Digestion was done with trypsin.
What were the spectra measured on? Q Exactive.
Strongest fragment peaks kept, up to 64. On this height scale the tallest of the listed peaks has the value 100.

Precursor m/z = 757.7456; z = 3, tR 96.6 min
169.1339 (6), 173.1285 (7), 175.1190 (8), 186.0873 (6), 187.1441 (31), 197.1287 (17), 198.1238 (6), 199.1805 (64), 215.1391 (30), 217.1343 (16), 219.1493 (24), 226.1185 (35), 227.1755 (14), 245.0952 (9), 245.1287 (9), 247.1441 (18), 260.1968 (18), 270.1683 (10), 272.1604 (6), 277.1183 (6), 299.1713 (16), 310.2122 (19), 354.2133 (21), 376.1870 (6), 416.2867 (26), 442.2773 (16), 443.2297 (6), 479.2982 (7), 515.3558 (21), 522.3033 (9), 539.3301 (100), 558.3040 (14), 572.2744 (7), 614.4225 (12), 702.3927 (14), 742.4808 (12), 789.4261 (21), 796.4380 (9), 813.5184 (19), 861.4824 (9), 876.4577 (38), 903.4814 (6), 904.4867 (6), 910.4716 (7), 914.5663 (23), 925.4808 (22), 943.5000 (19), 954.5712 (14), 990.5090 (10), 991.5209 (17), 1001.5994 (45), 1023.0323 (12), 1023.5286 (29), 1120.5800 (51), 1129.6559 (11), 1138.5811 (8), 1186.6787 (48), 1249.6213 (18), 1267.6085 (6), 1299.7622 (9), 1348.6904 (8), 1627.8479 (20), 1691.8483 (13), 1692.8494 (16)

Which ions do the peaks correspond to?
175.1190 [y1 +R], 442.2773 [y4 +PLG], 539.3301 [y5 +P], 270.1683 [y5++], 702.3927 [y6 +Y], 789.4261 [y7 +S], 876.4577 [y8 +S], 1023.5286 [y9 +F], 1120.5800 [y10 +P], 1249.6213 [y11 +E], 1348.6904 [y12 +V], 1691.8483 [y15 +PM[Oxidation]V], 910.4716 [y16++ +K], 1023.0323 [y18++ +PQ], 227.1755 [b2 +LI], 522.3033 [y5-NH3], 1627.8479 [y15-CH4SO], 199.1805 [a2], 354.2133 [int. PQK], 443.2297 [int. PM[Oxidation]VV], 572.2744 [int. PM[Oxidation]VVE], 1692.8494 [y15 M+1]

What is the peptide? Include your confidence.
LIPQKPM[Oxidation]VVEPFSSYPPLGR - 99%

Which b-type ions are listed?
b2.

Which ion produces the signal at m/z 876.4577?
That's y8 at m/z 876.4577, in other words the last 8 residues (SSYPPLGR), charge 1+.